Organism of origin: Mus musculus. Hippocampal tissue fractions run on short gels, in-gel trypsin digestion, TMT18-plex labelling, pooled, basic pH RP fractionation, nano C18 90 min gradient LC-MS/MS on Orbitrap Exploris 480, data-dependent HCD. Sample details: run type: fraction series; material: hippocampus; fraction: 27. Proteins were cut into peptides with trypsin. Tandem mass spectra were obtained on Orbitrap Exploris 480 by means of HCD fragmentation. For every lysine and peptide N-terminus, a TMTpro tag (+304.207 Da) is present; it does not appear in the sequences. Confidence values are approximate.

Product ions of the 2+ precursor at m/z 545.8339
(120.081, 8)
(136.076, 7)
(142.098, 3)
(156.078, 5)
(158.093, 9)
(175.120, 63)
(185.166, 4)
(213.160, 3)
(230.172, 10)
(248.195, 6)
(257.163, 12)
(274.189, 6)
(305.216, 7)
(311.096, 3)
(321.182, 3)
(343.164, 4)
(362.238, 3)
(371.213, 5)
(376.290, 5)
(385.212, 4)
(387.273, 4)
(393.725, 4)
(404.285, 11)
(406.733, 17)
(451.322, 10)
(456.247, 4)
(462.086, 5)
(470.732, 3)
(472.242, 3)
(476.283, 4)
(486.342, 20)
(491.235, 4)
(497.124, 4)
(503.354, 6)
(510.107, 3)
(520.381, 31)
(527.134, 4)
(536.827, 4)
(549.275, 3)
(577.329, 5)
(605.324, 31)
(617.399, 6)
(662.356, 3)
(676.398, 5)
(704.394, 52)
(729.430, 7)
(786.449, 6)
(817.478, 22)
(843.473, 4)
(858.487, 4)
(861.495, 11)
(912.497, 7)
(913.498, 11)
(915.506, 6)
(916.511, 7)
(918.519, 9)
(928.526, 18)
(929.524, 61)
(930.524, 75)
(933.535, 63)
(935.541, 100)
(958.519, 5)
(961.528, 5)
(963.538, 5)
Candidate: GGGEVIVR
How sure: high, 99%
Could also be: none close
Elemental formula: C41[13C]7H84N12[15N]2O14; Intensity explained: 30%; Cleavages seen: 6 of 7; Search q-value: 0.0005; Source protein: RNA 3'-terminal phosphate cyclase (RtcA, Q9D7H3); Location: 164-171; Species: Mus musculus; Neutral mass: 1089.653 Da; Residues whose order the peaks leave open: none
Marked peaks:
175.12	y1
274.19	y2
387.27	y3
486.34	y4
729.43	y7
362.24	b1
476.28	b3
605.32	b4
704.39	b5
817.48	b6
158.09	y1-NH3
257.16	y2-NH3
577.33	a4
676.40	a5
536.83	p-H2O++
343.16	int. GGEV
305.22	intact tag